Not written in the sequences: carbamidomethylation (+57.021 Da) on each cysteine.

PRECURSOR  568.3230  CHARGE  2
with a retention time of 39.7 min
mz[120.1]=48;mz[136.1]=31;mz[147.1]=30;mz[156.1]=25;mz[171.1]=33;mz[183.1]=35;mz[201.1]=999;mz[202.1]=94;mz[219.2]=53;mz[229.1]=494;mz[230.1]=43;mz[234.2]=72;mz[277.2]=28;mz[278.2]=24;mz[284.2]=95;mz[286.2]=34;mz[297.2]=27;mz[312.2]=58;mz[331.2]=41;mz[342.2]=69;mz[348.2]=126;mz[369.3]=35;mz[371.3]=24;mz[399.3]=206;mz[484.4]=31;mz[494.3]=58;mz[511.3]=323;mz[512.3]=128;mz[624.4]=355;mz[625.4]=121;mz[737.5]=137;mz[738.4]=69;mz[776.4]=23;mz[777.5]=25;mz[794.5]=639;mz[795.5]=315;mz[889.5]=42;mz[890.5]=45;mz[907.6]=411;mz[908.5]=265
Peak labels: y1 +K = 147.1; y2 +S = 234.2; y3 +N = 348.2; y4 +Y = 511.3; y5 +I = 624.4; y6 +I = 737.5; y6 2+ = 369.3; y7 +G = 794.5; y8 +L = 907.6; b2 +DI = 229.1; b3 +L = 342.2; b4 +G = 399.3; y3-NH3 = 331.2; y7-H2O = 776.4; y7-NH3 = 777.5; y8-H2O = 889.5; y8-NH3 = 890.5; a2 = 201.1; a4 = 371.3; a5 = 484.4; Imm-Y = 136.1; y6 isotope = 738.4; y7 isotope = 795.5; y8 isotope = 908.5
Best hit: DILGIIYNSK [confident, 99%]
Elemental formula: C52H86N12O16 | Calculated mass: 1134.6285 Da | Error: +2.6 ppm | Source protein: Uncharacterized protein (Nmar_0110, A9A149) | Neutral mass: 1134.631 Da | Residues whose order the peaks leave open: D1-I2

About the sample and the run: Organism of origin: Nitrosopumilus maritimus SCM1. Recorded for this sample: strain: SCM1; material: whole cells; medium: trace metal clean medium with 1 mM ammonia. The protease used was trypsin. The experiment used Orbitrap Fusion as its mass spectrometer. The fragment scans are low resolution (about ±0.5 m/z).